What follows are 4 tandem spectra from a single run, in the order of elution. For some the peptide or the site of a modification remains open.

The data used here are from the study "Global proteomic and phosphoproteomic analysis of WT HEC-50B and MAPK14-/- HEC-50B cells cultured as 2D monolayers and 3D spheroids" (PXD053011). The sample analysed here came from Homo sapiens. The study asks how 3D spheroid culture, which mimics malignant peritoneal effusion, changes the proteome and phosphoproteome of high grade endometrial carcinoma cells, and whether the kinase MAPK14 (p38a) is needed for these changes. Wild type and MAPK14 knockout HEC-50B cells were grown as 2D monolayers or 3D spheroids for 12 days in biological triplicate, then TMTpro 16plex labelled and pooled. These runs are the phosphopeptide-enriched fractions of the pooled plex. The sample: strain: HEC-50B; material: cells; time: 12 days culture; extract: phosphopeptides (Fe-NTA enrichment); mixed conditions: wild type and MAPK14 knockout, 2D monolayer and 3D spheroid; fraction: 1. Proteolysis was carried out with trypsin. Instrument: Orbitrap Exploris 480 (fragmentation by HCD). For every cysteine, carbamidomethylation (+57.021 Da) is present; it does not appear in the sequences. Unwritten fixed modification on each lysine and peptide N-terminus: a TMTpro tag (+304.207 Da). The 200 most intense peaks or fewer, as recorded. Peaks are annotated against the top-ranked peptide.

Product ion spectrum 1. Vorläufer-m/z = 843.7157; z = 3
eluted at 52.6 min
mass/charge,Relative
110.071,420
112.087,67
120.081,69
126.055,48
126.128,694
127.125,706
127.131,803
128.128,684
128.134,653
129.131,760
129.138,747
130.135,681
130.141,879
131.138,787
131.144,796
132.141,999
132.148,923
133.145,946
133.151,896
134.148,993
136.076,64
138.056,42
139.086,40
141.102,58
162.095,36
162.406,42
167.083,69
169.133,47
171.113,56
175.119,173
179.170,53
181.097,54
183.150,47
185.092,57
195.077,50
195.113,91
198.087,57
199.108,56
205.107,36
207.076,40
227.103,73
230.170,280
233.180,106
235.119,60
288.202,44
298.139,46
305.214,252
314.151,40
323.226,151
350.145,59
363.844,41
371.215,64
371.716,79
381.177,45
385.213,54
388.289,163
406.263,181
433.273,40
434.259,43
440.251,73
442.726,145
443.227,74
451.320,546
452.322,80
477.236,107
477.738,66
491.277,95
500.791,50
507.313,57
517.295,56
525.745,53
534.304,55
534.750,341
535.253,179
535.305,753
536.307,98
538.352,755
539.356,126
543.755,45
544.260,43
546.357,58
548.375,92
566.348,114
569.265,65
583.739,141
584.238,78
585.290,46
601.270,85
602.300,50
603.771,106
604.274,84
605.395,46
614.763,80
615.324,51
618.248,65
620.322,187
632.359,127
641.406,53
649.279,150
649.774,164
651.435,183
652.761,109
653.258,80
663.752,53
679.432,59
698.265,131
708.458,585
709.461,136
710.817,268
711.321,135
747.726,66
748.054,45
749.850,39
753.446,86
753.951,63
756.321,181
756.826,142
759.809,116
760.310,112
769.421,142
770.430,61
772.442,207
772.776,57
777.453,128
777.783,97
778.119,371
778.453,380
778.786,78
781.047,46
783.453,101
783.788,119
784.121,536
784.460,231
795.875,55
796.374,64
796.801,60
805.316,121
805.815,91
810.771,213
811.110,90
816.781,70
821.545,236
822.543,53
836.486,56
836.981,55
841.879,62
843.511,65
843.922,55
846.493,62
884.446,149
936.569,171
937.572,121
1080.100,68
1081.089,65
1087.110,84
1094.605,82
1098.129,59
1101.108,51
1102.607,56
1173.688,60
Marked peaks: 451.320 (y1 +K) | 538.352 (y2 +S) | 651.435 (y3 +I) | 708.458 (y4 +G) | 821.545 (y5 +L) | 936.569 (y6 +D) | 406.263 (b1 +T) | 535.305 (b2 +E) | 632.359 (b3 +P) | 769.421 (b4 +H) | 385.213 (b4++) | 884.446 (b5 +D) | 442.726 (b5++) | 583.739 (b7++ +S(+79.97)D) | 663.752 (b8++ +C) | 517.295 (b2-H2O) | 477.236 (b6-H3PO4++) | 534.750 (b7-H3PO4++) | 614.763 (b8-H3PO4++) | 698.265 (b9-H3PO4++) | 805.316 (b11-H3PO4++) | 507.313 (a2) | 171.113 (int. LG) | 199.108 (int. EP-CO) | 227.103 (int. EP) | 235.119 (int. PH) | 350.145 (int. PHD) | 110.071 (imm(H)) | 305.214 (cleaved tag) | 126.128 (reporter) | 127.125 (reporter) | 127.131 (reporter) | 128.128 (reporter) | 128.134 (reporter) | 129.131 (reporter) | 129.138 (reporter) | 130.135 (reporter) | 130.141 (reporter) | 131.138 (reporter) | 131.144 (reporter) | 132.141 (reporter) | 132.148 (reporter) | 133.145 (reporter) | 133.151 (reporter) | 134.148 (reporter) | 443.227 (b5++ M+1) | 452.322 (y1 M+1) | 477.738 (b6-H3PO4++ M+1) | 535.253 (b7-H3PO4++ M+1) | 536.307 (b2 M+1) | 539.356 (y2 M+1) | 584.238 (b7++ M+1) | 709.461 (y4 M+1) | 770.430 (b4 M+1) | 805.815 (b11-H3PO4++ M+1) | 822.543 (y5 M+1) | 937.572 (y6 M+1)
Top candidate: TEPHDS(+79.97)DCS(+79.97)VDLGISK as its M+1 isotope (0.99)
PTMs: phosphorylation on S6 and phosphorylation on S9 | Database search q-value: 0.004

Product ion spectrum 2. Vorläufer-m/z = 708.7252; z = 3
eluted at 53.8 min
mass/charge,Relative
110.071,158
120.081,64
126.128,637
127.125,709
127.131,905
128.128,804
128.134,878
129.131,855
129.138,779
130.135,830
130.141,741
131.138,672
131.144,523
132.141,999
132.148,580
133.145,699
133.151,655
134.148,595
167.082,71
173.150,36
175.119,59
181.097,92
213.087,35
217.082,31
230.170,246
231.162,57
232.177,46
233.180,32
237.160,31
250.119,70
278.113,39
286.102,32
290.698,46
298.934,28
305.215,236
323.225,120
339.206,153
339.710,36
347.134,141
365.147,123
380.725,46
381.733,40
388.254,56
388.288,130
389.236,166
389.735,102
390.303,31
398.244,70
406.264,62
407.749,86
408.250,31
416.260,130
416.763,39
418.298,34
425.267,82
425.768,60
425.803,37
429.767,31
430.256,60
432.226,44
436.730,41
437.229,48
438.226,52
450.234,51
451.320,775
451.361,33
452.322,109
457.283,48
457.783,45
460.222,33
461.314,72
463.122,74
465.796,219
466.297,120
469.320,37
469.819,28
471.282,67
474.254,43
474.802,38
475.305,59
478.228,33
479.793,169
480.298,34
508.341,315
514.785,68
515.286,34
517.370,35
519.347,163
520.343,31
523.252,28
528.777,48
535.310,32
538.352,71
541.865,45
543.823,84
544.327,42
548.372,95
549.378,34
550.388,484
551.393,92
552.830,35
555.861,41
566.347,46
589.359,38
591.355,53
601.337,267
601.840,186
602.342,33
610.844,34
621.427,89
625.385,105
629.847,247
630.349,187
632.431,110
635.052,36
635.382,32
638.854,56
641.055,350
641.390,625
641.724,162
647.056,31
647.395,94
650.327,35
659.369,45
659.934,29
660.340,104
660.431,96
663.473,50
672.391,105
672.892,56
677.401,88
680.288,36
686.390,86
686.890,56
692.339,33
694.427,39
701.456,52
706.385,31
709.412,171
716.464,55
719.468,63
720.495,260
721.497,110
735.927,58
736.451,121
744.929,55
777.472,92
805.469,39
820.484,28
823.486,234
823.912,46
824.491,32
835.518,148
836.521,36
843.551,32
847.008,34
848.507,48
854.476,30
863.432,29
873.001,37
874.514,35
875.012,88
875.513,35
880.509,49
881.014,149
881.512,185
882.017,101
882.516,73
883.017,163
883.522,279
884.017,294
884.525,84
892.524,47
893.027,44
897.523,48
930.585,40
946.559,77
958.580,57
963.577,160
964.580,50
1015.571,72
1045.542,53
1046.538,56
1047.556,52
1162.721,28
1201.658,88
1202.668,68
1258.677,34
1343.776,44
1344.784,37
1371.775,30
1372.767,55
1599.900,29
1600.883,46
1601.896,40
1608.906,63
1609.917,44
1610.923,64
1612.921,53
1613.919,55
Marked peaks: nothing assigned
Top candidate: not identified

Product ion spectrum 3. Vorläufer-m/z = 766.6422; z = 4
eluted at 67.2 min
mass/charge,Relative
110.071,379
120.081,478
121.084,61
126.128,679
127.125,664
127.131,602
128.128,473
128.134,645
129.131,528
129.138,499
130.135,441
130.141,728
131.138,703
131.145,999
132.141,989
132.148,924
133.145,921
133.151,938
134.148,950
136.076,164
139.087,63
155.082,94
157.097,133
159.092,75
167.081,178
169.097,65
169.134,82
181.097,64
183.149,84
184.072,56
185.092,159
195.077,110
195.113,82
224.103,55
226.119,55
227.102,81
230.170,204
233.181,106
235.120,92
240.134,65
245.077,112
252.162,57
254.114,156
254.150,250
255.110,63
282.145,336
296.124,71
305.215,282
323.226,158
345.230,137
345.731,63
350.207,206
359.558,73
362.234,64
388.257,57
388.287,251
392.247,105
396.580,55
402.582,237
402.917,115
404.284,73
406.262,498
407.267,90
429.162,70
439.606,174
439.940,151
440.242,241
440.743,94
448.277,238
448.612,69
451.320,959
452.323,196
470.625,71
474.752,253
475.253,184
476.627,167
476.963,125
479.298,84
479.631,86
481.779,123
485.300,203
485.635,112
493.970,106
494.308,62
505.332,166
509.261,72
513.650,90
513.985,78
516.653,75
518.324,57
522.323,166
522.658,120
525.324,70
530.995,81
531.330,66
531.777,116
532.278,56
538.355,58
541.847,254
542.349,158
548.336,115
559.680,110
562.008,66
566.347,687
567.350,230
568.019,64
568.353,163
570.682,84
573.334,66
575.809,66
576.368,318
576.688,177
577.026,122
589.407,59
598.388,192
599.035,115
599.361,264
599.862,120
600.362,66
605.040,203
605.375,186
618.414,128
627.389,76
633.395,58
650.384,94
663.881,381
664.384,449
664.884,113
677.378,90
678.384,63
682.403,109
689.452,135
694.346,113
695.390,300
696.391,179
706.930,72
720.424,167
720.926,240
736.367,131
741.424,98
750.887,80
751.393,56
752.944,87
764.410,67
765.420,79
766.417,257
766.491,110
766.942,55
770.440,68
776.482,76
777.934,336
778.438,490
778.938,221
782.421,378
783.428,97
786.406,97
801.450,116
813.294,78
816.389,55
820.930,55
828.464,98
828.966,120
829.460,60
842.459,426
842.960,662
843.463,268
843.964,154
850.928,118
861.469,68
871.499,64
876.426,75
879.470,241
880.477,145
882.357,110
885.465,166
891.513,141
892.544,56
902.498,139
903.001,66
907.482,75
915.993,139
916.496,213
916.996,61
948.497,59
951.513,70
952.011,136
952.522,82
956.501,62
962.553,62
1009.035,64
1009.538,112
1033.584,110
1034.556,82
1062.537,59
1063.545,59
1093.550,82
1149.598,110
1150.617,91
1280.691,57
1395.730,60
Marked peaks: 451.320 (y1 +K) | 566.347 (y2 +D) | 695.390 (y3 +E) | 782.421 (y4 +S) | 879.470 (y5 +P) | 440.242 (y5++) | 406.262 (b1 +T) | 650.384 (b3 +PF) | 541.847 (b4++ +K) | 599.361 (b5++ +D) | 663.881 (b6++ +E) | 720.424 (b7++ +I) | 777.934 (b8++ +D) | 842.459 (b9++ +E) | 915.993 (b10++ +F) | 951.513 (b11++ +A) | 548.336 (y2-H2O) | 677.378 (y3-H2O) | 764.410 (y4-H2O) | 861.469 (y5-H2O) | 948.497 (y6-H3PO4) | 474.752 (y6-H3PO4++) | 1062.537 (y7-H3PO4) | 531.777 (y7-H3PO4++) | 485.300 (b2-H2O) | 907.482 (b10-NH3++) | 429.162 (int. PSED) | 120.081 (imm(F)) | 305.215 (cleaved tag) | 126.128 (reporter) | 127.125 (reporter) | 127.131 (reporter) | 128.128 (reporter) | 128.134 (reporter) | 129.131 (reporter) | 129.138 (reporter) | 130.135 (reporter) | 130.141 (reporter) | 131.138 (reporter) | 131.145 (reporter) | 132.141 (reporter) | 132.148 (reporter) | 133.145 (reporter) | 133.151 (reporter) | 134.148 (reporter) | 121.084 (imm(F) M+1) | 407.267 (b1 M+1) | 440.743 (y5++ M+1) | 452.323 (y1 M+1) | 475.253 (y6-H3PO4++ M+1) | 532.278 (y7-H3PO4++ M+1) | 542.349 (b4++ M+1) | 567.350 (y2 M+1) | 568.353 (y2 M+2) | 599.862 (b5++ M+1) | 600.362 (b5++ M+2) | 664.384 (b6++ M+1) | 664.884 (b6++ M+2) | 678.384 (y3-H2O M+1) | 696.391 (y3 M+1) | 720.926 (b7++ M+1) | 765.420 (y4-H2O M+1) | 766.417 (y4-H2O M+2) | 778.438 (b8++ M+1) | 778.938 (b8++ M+2) | 783.428 (y4 M+1) | 842.960 (b9++ M+1) | 843.463 (b9++ M+2) | 843.964 (b9++ M+3) | 880.477 (y5 M+1) | 916.496 (b10++ M+1) | 916.996 (b10++ M+2) | 952.011 (b11++ M+1) | 1063.545 (y7-H3PO4 M+1)
Top candidate: TPFKDEIDEFANS(+79.97)PSEDK as its M+2 isotope (0.98)
PTMs: phosphorylation on S13 | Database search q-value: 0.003

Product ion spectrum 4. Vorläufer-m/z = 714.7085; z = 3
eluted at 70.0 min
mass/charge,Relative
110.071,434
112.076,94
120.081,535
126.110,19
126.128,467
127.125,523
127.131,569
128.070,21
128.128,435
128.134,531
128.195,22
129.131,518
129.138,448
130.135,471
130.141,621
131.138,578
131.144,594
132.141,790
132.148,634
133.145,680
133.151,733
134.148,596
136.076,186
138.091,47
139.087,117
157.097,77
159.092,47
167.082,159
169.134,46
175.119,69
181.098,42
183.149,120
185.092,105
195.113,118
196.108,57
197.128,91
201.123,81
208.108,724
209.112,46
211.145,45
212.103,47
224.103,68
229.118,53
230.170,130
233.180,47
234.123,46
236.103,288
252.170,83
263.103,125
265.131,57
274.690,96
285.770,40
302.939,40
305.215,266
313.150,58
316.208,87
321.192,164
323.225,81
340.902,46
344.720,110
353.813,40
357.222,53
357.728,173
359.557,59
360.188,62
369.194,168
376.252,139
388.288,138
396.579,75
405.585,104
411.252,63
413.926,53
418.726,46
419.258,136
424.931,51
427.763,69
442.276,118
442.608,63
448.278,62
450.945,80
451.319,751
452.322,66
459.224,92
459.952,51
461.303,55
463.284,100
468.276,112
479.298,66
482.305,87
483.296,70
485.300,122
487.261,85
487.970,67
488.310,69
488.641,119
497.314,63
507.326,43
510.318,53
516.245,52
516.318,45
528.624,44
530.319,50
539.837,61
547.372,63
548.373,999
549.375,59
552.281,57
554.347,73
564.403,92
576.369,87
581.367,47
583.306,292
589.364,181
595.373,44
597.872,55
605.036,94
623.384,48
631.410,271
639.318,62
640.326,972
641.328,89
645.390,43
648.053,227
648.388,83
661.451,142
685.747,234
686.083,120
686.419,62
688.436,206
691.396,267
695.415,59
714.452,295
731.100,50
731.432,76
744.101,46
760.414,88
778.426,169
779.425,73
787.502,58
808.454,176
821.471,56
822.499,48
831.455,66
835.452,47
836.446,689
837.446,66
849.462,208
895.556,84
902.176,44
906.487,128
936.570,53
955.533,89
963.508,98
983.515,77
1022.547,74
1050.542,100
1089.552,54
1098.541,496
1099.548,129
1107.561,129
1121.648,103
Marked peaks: 451.319 (y1 +K) | 548.373 (y2 +P) | 274.690 (y2++) | 468.276 (b1 +Y) | 583.306 (b2 +D) | 640.326 (b3 +G) | 836.446 (b5 +PV) | 983.515 (b6 +F) | 1098.541 (b7 +D) | 631.410 (y3-H3PO4) | 316.208 (y3-H3PO4++) | 808.454 (a5) | 459.224 (int. PVFD) | 120.081 (imm(F)) | 136.076 (imm(Y)) | 305.215 (cleaved tag) | 126.128 (reporter) | 127.125 (reporter) | 127.131 (reporter) | 128.128 (reporter) | 128.134 (reporter) | 129.131 (reporter) | 129.138 (reporter) | 130.135 (reporter) | 130.141 (reporter) | 131.138 (reporter) | 131.144 (reporter) | 132.141 (reporter) | 132.148 (reporter) | 133.145 (reporter) | 133.151 (reporter) | 134.148 (reporter) | 452.322 (y1 M+1) | 549.375 (y2 M+1) | 641.328 (b3 M+1) | 837.446 (b5 M+1) | 1099.548 (b7 M+1)
Top candidate: YDGPVFDLTTT(+79.97)PK (0.95)
PTMs: phosphorylation on T11 | Precursor error: +4.4 ppm | Peptide ends: one end was not made by the enzyme